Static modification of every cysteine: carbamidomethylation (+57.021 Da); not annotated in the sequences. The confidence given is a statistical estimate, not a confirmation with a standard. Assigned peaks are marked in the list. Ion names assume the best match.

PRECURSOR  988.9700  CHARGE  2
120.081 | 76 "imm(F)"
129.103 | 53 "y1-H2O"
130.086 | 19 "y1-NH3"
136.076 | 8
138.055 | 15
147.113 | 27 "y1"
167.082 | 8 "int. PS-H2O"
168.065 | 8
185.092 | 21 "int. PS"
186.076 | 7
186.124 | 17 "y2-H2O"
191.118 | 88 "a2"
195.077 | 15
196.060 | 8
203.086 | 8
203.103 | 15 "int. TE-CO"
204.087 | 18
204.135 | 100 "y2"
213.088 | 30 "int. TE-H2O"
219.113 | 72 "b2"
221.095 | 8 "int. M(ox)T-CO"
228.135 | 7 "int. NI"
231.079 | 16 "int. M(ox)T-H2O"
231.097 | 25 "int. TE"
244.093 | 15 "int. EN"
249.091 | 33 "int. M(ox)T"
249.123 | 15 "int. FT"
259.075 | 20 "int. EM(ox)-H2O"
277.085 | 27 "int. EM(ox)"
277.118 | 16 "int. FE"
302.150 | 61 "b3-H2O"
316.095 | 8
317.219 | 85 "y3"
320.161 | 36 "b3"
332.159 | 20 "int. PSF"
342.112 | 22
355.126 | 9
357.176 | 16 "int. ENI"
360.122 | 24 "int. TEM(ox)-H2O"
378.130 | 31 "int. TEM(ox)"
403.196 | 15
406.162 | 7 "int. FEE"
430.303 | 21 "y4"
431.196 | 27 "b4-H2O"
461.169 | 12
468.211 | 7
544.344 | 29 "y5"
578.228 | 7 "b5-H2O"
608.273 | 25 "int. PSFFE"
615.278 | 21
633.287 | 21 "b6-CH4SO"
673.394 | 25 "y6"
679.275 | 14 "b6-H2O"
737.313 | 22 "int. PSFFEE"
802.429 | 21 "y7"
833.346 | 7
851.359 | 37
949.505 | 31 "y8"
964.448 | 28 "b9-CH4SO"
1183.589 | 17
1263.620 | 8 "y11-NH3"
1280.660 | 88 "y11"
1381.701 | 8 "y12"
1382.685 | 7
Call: AFTEM(ox)TPSFFEENILGK
Assignment confidence: almost certain, 99%
Chemical formula: C90H133N19O29S
Theoretical neutral mass: 1975.9237 Da
Precursor mass error: +0.9 ppm
Explained intensity: 85%
Measured neutral mass: 1975.925 Da

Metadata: Species sampled: Homo sapiens. Recorded for this sample: material: ejaculated spermatozoa. Digestion was done with trypsin. Fragmented using HCD.